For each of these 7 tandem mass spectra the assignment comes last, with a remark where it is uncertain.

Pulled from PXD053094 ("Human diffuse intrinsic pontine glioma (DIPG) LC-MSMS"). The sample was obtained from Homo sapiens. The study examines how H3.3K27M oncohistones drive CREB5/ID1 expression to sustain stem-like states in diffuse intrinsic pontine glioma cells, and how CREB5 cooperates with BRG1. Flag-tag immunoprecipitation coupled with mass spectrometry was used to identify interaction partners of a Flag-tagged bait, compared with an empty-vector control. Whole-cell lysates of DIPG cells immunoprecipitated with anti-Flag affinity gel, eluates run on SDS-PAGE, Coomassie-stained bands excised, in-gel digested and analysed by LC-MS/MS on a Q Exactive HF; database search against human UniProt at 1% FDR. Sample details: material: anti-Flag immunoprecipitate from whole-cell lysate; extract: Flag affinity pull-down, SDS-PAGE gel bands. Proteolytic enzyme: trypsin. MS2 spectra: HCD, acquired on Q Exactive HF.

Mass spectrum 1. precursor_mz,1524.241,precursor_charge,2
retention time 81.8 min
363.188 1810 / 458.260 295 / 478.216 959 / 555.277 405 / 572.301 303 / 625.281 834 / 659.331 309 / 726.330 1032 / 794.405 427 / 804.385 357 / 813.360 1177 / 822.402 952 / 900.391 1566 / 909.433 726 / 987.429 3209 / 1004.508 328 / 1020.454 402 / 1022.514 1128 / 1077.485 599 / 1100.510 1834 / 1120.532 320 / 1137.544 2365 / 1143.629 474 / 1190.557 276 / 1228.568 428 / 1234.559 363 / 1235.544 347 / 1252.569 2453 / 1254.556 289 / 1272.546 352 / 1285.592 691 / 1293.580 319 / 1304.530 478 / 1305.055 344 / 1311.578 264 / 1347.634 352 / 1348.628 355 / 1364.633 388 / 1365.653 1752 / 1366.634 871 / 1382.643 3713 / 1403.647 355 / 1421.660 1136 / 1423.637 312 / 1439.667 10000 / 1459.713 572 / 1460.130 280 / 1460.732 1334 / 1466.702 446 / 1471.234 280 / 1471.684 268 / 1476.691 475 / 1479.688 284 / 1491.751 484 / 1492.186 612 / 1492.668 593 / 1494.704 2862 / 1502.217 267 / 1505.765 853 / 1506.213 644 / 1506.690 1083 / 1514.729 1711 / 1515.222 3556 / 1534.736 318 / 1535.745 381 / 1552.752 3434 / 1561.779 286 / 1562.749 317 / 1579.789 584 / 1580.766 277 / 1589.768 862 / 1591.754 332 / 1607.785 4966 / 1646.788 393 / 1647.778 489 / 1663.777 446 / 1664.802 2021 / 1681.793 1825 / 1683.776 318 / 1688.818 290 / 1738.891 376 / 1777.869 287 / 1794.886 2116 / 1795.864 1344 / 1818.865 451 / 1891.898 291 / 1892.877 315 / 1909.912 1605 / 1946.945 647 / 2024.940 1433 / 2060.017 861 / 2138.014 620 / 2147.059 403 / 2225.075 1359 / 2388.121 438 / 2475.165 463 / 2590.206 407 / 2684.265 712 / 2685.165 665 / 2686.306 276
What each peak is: 363.188 [y3 +SEK]; 478.216 [y4 +D]; 625.281 [y5 +F]; 726.330 [y6 +T]; 813.360 [y7 +S]; 900.391 [y8 +S]; 987.429 [y9 +S]; 1100.510 [y10 +L]; 1228.568 [y11 +Q]; 1285.592 [y12 +G]; 1382.643 [y13 +P]; 1439.667 [y14 +G]; 1552.752 [y15 +I]; 1681.793 [y16 +E]; 1794.886 [y17 +L]; 1909.912 [y18 +D]; 2024.940 [y19 +D]; 2138.014 [y20 +L]; 2225.075 [y21 +S]; 2388.121 [y22 +Y]; 2475.165 [y23 +S]; 458.260 [b4]; 572.301 [b5 +N]; 659.331 [b6 +S]; 822.402 [b7 +Y]; 909.433 [b8 +S]; 1022.514 [b9 +L]; 1137.544 [b10 +D]; 1252.569 [b11 +D]; 1365.653 [b12 +L]; 1494.704 [b13 +E]; 1607.785 [b14 +I]; 804.385 [b14²⁺]; 1664.802 [b15 +G]; 1818.865 [b17 +PG]; 1946.945 [b18 +Q]; 2060.017 [b19 +L]; 2147.059 [b20 +S]; 2684.265 [b25]; 1364.633 [y13-H2O]; 1421.660 [y14-H2O]; 1534.736 [y15-H2O]; 1535.745 [y15-NH3]; 1663.777 [y16-H2O]; 1777.869 [y17-NH3]; 1891.898 [y18-H2O]; 1892.877 [y18-NH3]; 555.277 [b5-NH3]; 1004.508 [b9-H2O]; 1120.532 [b10-NH3]; 1234.559 [b11-H2O]; 1235.544 [b11-NH3]; 1347.634 [b12-H2O]; 1348.628 [b12-NH3]; 1476.691 [b13-H2O]; 1589.768 [b14-H2O]; 1646.788 [b15-H2O]; 1647.778 [b15-NH3]; 794.405 [a7]; 1466.702 [a13]; 1579.789 [a14]; 1514.729 [parent-H2O²⁺]; 1515.222 [parent-NH3²⁺]
Interpretation: KISENSYSLDDLEIGPGQLSSSTFDSEK with an M+1 precursor (confidence 90%)
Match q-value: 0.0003 | Species: Homo sapiens | Residues the ladder does not order: K1-E4, S26-K28

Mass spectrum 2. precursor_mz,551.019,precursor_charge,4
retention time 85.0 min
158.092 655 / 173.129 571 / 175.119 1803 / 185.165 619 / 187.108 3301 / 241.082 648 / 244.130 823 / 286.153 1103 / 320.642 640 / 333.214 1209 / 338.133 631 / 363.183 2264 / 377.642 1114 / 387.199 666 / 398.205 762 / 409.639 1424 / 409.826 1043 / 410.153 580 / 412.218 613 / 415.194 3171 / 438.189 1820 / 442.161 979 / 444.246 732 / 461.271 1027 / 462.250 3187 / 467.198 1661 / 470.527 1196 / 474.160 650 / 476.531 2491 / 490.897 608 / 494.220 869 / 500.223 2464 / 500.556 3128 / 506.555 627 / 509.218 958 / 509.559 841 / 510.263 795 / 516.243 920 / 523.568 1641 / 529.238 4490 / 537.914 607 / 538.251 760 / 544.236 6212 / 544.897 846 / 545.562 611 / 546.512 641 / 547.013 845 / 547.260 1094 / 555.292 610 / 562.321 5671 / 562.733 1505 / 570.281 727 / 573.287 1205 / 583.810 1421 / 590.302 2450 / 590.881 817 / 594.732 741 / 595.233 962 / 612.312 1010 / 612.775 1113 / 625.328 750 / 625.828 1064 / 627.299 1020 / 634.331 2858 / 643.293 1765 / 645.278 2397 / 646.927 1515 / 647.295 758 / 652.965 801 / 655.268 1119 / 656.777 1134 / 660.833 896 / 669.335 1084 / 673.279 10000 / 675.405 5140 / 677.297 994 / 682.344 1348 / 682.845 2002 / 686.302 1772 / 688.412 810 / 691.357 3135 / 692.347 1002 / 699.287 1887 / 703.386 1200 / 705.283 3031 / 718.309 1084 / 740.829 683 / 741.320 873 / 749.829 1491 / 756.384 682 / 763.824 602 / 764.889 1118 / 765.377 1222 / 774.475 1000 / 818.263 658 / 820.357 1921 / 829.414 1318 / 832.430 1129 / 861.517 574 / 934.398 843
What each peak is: none
Interpretation: no confident match

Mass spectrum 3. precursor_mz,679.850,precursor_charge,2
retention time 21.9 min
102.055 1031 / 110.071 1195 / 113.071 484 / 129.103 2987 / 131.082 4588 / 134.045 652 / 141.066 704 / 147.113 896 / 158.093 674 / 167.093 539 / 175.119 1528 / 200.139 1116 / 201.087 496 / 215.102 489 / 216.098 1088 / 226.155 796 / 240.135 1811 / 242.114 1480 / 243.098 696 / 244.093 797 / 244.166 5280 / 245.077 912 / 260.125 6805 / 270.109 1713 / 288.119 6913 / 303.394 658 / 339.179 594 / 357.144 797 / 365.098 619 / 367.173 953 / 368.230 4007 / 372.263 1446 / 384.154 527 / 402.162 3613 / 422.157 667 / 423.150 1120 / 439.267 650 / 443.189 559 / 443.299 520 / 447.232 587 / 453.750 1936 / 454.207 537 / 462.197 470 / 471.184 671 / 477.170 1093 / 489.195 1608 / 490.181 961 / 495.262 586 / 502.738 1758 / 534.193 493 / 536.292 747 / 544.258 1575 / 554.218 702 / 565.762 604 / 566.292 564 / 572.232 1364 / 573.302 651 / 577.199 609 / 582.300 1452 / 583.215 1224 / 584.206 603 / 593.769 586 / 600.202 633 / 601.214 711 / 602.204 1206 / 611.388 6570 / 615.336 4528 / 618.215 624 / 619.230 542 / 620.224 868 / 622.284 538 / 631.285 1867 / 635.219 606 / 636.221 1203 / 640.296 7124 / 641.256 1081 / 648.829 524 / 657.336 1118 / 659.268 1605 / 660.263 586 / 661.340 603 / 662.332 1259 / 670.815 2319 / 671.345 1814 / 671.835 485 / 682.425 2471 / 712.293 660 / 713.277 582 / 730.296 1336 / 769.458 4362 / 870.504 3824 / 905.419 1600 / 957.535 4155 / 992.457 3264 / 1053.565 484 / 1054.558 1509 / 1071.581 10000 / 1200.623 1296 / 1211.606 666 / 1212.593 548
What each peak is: 147.113 [y1 +K]; 244.166 [y2 +P]; 372.263 [y3 +K]; 443.299 [y4 +A]; 611.388 [y6 +PA]; 682.425 [y7 +A]; 769.458 [y8 +S]; 870.504 [y9 +T]; 957.535 [y10 +S]; 1071.581 [y11 +N]; 536.292 [y11²⁺]; 1200.623 [y12 +E]; 288.119 [b2 +[Carbamidomethyl]-TE]; 402.162 [b3 +N]; 489.195 [b4 +S]; 1212.593 [b12]; 129.103 [y1-H2O]; 226.155 [y2-H2O]; 1053.565 [y11-H2O]; 1054.558 [y11-NH3]; 270.109 [b2-H2O]; 384.154 [b3-H2O]; 471.184 [b4-H2O]; 572.232 [b5-H2O]; 659.268 [b6-H2O]; 730.296 [b7-H2O]; 131.082 [a1]; 260.125 [a2]; 200.139 [AK internal]; 216.098 [EN-CO internal]; 240.135 [APA internal]; 244.093 [EN internal]; 368.230 [PAAK internal]; 102.055 [imm E]
Interpretation: [Carbamidomethyl]-TENSTSAPAAKPK (confidence 75%)

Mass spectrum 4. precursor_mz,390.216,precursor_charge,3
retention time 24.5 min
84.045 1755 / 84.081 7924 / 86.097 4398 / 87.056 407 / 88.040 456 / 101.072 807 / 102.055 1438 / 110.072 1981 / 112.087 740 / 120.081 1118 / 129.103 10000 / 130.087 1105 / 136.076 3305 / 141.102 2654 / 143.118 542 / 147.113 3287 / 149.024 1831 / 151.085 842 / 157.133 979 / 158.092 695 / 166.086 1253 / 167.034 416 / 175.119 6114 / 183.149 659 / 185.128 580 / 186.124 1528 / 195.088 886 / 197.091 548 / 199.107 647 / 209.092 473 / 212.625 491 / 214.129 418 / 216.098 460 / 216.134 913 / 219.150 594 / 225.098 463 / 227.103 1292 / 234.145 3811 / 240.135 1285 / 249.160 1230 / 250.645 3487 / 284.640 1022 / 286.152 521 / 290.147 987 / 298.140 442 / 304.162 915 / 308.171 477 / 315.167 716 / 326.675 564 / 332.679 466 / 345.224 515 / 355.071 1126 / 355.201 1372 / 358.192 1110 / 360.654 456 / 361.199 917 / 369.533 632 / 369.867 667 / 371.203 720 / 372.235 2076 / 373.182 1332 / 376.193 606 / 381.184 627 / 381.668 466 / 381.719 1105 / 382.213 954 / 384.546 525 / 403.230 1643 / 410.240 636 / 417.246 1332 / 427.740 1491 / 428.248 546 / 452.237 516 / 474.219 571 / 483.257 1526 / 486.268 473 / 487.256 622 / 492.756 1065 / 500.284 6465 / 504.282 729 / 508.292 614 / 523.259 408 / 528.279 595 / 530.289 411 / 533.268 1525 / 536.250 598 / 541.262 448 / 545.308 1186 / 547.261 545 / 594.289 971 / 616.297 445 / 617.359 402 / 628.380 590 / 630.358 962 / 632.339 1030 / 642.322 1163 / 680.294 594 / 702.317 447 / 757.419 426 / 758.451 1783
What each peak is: 175.119 [y1 +R]; 290.147 [y2 +D]; 403.230 [y3 +I]; 500.284 [y4 +P]; 250.645 [y4²⁺]; 628.380 [y5 +K]; 757.419 [y6 +E]; 427.740 [y7²⁺ +P]; 186.124 [b1 +[Carbamidomethyl]-K]; 315.167 [b2 +E]; 541.262 [b4 +PE]; 158.092 [y1-NH3]; 483.257 [y4-NH3]; 298.140 [b2-NH3]; 355.201 [PEK internal]; 84.045 [imm E-H2O]; 84.081 [imm K-NH3]; 86.097 [imm L/I]; 88.040 [imm D]; 102.055 [imm E]; 112.087 [imm R-NH3]
Interpretation: [Carbamidomethyl]-KEPEKPIDR (confidence 90%)
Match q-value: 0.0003 | Species: Homo sapiens | Residues the ladder does not order: none

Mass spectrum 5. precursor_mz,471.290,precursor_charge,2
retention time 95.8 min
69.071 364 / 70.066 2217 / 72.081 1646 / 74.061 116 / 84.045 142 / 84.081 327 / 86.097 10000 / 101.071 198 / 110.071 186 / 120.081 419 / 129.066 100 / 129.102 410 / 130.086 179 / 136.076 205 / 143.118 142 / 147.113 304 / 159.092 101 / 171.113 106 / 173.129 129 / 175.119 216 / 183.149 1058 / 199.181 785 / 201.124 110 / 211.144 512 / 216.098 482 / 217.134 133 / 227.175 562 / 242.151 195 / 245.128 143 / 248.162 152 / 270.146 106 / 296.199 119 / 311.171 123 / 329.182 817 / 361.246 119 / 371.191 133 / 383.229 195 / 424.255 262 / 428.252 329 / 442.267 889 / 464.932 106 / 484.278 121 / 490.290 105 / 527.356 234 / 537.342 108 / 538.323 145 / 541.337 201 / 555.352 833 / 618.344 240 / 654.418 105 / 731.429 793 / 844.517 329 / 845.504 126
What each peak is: 147.113 [y1 +K]; 248.162 [y2 +T]; 361.246 [y3 +L]; 490.290 [y4 +E]; 618.344 [y5 +Q]; 731.429 [y6 +L]; 844.517 [y7 +L]; 211.144 [b2 +PL]; 129.102 [y1-H2O]; 130.086 [y1-NH3]; 183.149 [a2]; 199.181 [LL-CO internal]; 227.175 [LL internal]; 242.151 [LQ internal]; 371.191 [LQE internal]; 484.278 [LLQE internal]; 70.066 [imm P]; 74.061 [imm T]; 84.045 [imm E-H2O]; 84.081 [imm K-NH3]; 86.097 [imm L/I]; 101.071 [imm Q]
Interpretation: PLLQELTK (confidence 98%)
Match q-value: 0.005 | Species: Homo sapiens | Cleavage: one end was not made by the enzyme | Residues the ladder does not order: none

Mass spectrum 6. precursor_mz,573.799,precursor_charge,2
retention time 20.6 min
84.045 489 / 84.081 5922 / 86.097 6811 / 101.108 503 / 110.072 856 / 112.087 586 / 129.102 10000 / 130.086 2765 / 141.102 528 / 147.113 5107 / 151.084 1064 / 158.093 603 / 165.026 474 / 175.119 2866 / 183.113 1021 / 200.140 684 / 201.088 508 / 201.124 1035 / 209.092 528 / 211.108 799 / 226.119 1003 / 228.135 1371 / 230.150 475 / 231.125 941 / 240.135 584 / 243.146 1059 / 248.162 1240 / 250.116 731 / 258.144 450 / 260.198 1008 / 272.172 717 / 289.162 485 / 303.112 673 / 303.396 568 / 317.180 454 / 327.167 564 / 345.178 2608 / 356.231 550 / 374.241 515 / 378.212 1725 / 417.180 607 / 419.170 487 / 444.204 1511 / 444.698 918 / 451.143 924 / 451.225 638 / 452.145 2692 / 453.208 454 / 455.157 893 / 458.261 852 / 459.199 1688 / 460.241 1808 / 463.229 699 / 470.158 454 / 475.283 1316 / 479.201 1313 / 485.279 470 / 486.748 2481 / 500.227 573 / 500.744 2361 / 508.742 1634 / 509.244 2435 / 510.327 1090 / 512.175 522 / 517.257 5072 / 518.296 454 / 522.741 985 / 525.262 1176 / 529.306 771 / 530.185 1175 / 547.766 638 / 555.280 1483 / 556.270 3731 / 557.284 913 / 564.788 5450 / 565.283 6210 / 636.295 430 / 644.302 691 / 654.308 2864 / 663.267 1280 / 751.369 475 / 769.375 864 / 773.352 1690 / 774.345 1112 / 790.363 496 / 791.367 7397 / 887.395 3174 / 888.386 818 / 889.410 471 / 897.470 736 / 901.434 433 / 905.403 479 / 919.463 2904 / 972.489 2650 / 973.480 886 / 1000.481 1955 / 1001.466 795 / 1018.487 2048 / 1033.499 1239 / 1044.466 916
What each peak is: 147.113 [y1 +K]; 260.198 [y2 +L]; 374.241 [y3 +N]; 525.262 [y4 +E[Cation:Na]]; 654.308 [y5 +E]; 791.367 [y6 +H]; 919.463 [y7 +K]; 460.241 [y7²⁺]; 1033.499 [y8 +N]; 517.257 [y8²⁺]; 228.135 [b2 +LN]; 356.231 [b3 +K]; 773.352 [b6 +HEE[Cation:Na]]; 887.395 [b7 +N]; 444.204 [b7²⁺]; 1000.481 [b8 +L]; 500.744 [b8²⁺]; 129.102 [y1-H2O]; 130.086 [y1-NH3]; 636.295 [y5-H2O]; 774.345 [y6-NH3]; 451.225 [y7-H2O²⁺]; 508.742 [y8-NH3²⁺]; 211.108 [b2-NH3]; 475.283 [b4-H2O]; 200.140 [a2]; 972.489 [a8]; 564.788 [parent-H2O²⁺]; 565.283 [parent-NH3²⁺]; 243.146 [NK internal]; 509.244 [NKHE internal]; 84.045 [imm E-H2O]; 84.081 [imm K-NH3]; 86.097 [imm L/I]; 101.108 [imm K]; 110.072 [imm H]
Interpretation: LNKHEENLK with a sodium ion in place of a proton (+21.982 Da) (unlocalised) (confidence 90%)
Species: Homo sapiens

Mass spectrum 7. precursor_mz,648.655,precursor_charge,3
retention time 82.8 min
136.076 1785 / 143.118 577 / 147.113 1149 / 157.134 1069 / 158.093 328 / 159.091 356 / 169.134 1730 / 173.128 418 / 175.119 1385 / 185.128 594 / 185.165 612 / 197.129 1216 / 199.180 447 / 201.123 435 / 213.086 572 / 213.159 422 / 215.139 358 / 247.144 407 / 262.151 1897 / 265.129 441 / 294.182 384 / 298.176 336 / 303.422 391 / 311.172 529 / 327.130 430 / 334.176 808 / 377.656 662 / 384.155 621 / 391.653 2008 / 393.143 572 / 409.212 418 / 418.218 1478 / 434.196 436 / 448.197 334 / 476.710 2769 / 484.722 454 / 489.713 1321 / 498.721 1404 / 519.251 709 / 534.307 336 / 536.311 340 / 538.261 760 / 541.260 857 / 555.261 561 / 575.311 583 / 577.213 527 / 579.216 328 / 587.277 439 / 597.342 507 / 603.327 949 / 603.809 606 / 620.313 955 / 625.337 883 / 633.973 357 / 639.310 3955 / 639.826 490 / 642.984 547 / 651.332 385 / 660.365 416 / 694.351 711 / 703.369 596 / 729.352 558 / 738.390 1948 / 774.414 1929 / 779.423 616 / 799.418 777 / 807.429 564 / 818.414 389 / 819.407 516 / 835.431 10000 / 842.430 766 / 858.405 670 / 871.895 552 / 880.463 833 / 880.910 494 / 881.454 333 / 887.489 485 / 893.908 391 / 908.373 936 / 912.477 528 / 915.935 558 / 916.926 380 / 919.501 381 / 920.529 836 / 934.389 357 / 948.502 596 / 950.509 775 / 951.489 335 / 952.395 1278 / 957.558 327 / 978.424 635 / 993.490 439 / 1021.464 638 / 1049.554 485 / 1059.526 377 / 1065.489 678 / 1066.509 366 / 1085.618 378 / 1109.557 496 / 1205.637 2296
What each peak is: 175.119 [y1 +R]; 262.151 [y2 +S]; 538.261 [y4 +FE]; 639.310 [y5 +T]; 835.431 [y7 +PV]; 418.218 [y7²⁺]; 948.502 [y8 +I]; 1049.554 [y9 +T]; 587.277 [y15³⁺]; 915.935 [y16²⁺ +A]; 185.128 [b2 +LA]; 158.093 [y1-NH3]; 818.414 [y7-NH3]; 409.212 [y7-H2O²⁺]; 871.895 [y15-NH3²⁺]; 978.424 [b9-H2O]; 157.134 [a2]; 642.984 [parent-NH3³⁺]; 298.176 [PVT internal]
Interpretation: LATQSNEITIPVTFESR + a calcium ion in place of two protons (+37.947 Da) (site open) (confidence 90%)
Species: Homo sapiens